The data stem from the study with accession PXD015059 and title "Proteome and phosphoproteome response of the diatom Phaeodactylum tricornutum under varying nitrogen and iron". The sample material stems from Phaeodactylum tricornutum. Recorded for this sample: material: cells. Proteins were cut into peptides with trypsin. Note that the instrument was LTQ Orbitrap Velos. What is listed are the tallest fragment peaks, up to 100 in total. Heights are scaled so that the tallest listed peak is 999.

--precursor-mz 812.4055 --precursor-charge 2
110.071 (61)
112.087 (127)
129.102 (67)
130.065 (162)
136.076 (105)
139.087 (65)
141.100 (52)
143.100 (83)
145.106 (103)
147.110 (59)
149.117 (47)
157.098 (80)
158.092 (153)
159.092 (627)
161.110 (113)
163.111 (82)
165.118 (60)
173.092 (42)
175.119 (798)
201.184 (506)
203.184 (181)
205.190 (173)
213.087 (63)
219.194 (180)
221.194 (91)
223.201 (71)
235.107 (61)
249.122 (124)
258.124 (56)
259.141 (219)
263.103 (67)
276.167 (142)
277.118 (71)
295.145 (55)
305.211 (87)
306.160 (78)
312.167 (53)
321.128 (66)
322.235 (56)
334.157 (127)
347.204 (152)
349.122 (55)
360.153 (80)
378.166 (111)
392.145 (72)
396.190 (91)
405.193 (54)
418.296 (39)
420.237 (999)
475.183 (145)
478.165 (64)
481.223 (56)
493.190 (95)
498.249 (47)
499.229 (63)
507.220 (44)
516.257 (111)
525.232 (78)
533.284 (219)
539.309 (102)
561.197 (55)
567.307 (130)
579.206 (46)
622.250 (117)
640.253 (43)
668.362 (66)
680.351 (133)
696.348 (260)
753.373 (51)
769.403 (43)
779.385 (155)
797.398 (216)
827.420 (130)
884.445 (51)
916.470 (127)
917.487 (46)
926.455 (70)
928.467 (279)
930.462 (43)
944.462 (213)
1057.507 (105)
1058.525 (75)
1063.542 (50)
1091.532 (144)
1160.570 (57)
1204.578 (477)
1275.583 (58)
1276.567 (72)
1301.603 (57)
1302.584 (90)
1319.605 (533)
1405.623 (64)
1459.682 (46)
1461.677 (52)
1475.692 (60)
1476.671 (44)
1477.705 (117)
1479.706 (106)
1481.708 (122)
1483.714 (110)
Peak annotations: 420.24 b1, 175.12 y1, 159.09 Imm-W, 1204.58 y9, 928.47 y7, 696.35 b3, 533.28 y4, 259.14 y2-17, 797.40 b4, 944.46 b5, 779.39 b4-18, 158.09 y1-17, 347.20 y3, 1091.53 b6, 276.17 y2, 680.35 y5, 827.42 y6, 567.31 b2, 334.16 internal-FW, 916.47 a5, 112.09 Imm-R-17, 249.12 internal-TF, 516.26 y4-17, 378.17 internal-FET, 1057.51 y8, 539.31 a2, 396.19 internal-TFF, 305.21 cleaved tag, 360.15 internal-FET-18, 306.16 internal-FW-28, 525.23 internal-FETF, 277.12 internal-FE, 926.46 b5-18, 668.36 a3, 481.22 internal-FFW, 258.12 internal-WA, 295.15 internal-FF, 405.19 internal-FWA, 1063.54 a6, 769.40 a4, 173.09 internal-AT
Possible sequences:
  [iTRAQ8plex]-DFETFFWATR, probability 99%
Mods: an iTRAQ 8-plex tag on the N-terminus; Formula: C71[13C]7H106N17[15N]O20; Explained intensity: 57%; Cleavages seen: 9 of 9; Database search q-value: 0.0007; Order not fixed by the main ion series: none